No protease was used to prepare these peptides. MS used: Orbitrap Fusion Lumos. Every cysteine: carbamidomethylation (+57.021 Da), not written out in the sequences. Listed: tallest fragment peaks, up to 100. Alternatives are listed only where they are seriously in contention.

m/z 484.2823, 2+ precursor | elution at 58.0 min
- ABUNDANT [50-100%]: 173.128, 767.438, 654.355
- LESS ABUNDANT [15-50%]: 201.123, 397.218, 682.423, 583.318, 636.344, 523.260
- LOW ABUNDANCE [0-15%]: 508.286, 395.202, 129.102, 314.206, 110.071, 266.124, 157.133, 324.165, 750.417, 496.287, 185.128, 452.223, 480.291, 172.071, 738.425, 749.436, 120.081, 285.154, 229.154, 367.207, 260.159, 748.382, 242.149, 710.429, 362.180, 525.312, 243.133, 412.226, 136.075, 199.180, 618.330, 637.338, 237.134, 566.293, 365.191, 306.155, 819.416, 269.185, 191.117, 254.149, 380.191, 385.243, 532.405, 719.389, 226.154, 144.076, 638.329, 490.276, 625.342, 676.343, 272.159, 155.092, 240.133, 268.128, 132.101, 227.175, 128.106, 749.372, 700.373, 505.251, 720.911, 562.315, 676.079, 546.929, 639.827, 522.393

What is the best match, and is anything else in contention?
SLLASVHQL (confidence 99%)

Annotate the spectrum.
132.101 is y1 | 260.159 is y2 | 397.218 is y3 | 496.287 is y4 | 583.318 is y5 | 654.355 is y6 | 767.438 is y7 | 201.123 is b2 | 314.206 is b3 | 385.243 is b4 | 242.149 is y2-H2O | 243.133 is y2-NH3 | 380.191 is y3-NH3 | 240.133 is y4-NH3++ | 566.293 is y5-NH3 | 636.344 is y6-H2O | 750.417 is y7-NH3 | 173.128 is a2 | 157.133 is internal LA-CO | 185.128 is internal LA | 199.180 is internal LL-CO | 227.175 is internal LL | 237.134 is internal VH | 254.149 is internal LAS-H2O | 266.124 is internal HQ | 272.159 is internal LAS | 306.155 is internal SVH-H2O | 324.165 is internal SVH | 365.191 is internal VHQ | 395.202 is internal ASVH | 452.223 is internal SVHQ | 110.071 is imm(H)